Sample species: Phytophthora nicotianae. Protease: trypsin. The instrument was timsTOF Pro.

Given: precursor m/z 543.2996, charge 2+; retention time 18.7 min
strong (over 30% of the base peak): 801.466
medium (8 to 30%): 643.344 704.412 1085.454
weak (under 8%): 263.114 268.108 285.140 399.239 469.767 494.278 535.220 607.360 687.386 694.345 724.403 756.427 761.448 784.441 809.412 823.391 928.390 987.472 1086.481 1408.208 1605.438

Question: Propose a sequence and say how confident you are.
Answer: FHPPLVYGR - secure

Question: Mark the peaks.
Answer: 494.278 = y4; 607.360 = y5; 704.412 = y6; 801.466 = y7; 469.767 = y8²⁺; 285.140 = b2; 687.386 = y6-NH3; 784.441 = y7-NH3

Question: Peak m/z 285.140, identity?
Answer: m/z 285.140 is assigned as b2, that is, the first 2 residues (FH), charge 1+.

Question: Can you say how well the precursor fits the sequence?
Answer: The deviation from the calculated m/z of 543.2982 is +2.6 ppm.

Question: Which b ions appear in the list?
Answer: b2.